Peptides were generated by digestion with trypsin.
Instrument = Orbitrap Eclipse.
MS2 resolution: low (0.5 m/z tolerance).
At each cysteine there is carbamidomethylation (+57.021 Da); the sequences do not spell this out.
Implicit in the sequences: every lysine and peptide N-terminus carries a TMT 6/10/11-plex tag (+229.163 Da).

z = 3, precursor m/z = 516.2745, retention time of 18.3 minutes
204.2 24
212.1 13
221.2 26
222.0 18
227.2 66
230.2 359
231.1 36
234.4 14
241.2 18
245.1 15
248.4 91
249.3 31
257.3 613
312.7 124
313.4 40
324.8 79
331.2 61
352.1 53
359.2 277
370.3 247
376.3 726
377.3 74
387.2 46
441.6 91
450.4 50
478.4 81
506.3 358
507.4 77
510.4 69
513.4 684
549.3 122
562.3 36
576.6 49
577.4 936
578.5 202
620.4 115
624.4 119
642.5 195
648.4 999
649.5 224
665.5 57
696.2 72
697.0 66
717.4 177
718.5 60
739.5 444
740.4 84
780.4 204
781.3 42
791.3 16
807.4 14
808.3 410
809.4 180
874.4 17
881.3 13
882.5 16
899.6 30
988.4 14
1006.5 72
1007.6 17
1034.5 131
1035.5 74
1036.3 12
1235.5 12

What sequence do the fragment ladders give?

Precursor record: m/z 516.2745 | charge 3+ | neutral mass 1545.802 Da.

We read the y series from the C-terminus, starting from water plus a proton (19.018):
y1 376.3: +357.3 = K(+229.16)
y2 513.4: +137.1 = H
y3 642.5: +129.1 = E
y4 739.5: +97.0 = P
y5 899.6: +160.1 = C(+57.02)
The last y ion falls 647.2 short of MH+, which corresponds to a gap that this step does not resolve

From the N-terminus, the b series, with one proton (1.007) as its origin:
b1 359.2: +358.2 = E with the terminal +229.16
b2 506.3: +147.1 = F
b3 577.4: +71.1 = A
b4 648.4: +71.0 = A
b5 808.3: +159.9 = C(+57.02)
b7 1034.5: +226.2 = possibly E + P, or L/I + L/I
From the final b ion to the full peptide (MH+, water subtracted): 494.3 = possibly H + K(+229.16)

EFAACPEHK matches; calculated mass 1545.802 Da.

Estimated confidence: confident, 99%
Identified fragments: 257.3 y2^2, 324.8 b4^2, 331.2 a1, 359.2 b1, 370.3 y4^2, 376.3 y1, 377.3 y1+i, 450.4 y5^2, 478.4 a2, 506.3 b2, 507.4 b2+i, 510.4 p-H2O^3, 513.4 y2, 549.3 a3, 577.4 b3, 578.5 b3+i, 620.4 a4, 624.4 y3-H2O, 642.5 y3, 648.4 b4, 649.5 b4+i, 739.5 y4, 740.4 y4+i, 780.4 a5, 808.3 b5, 809.4 b5+i, 899.6 y5, 1034.5 b7, 1035.5 b7+i